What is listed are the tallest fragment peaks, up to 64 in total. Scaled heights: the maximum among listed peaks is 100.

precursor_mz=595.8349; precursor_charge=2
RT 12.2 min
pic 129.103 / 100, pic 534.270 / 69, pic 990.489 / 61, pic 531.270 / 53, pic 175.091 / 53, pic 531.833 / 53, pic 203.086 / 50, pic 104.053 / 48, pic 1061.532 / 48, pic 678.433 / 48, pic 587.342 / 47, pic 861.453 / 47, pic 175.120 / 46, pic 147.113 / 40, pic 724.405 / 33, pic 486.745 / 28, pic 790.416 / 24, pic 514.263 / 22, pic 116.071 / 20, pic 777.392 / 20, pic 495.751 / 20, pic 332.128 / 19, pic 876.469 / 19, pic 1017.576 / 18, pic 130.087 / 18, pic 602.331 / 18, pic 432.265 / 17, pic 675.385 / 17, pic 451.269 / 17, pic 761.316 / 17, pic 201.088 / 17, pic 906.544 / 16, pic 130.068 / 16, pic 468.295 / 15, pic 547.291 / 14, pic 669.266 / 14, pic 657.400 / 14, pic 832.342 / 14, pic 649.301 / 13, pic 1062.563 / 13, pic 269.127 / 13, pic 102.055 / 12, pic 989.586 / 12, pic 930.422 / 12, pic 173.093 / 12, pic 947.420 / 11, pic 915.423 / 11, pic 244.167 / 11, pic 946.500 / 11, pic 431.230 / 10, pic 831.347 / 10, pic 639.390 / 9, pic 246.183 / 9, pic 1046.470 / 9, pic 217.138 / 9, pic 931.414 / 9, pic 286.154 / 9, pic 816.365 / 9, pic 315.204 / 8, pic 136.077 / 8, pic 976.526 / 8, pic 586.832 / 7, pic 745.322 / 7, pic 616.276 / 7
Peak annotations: 175.120 y_1+ +R, 534.270 y_4+ +PFD, 649.301 y_5+ +D, 777.392 y_6+ +K, 876.469 y_7+ +V, 1062.563 y_9+ +SV, 315.204 b_3+ +KSV, 657.400 b_6+ +VKD, 451.269 b_8++ +PF, 639.390 b_6-H2O+, 586.832 precursor-H2O++
Likeliest peptide: KSVVKDPFDR, very high, 99%
Chemical formula: C53H87N15O16 | Matched intensity: 16% | Cleavages seen: 7 of 9 | Protein: Fumarate hydratase (DEACI_0125, A0A8S0W653) | Position in protein: 108-117 | Observed mass: 1189.655 Da | Order not shown by the fragments: S2-V3, P7-F8

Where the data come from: Species: Acididesulfobacillus acetoxydans. The sample: strain: DSM 29876; material: cells; medium: anoxic basal medium with glycerol and yeast extract; time: mid-exponential phase; treatment: nitrate as electron acceptor (20 mM nitrate). The digest was prepared with trypsin. Tandem mass spectra were obtained on Orbitrap Exploris 480 by means of HCD fragmentation.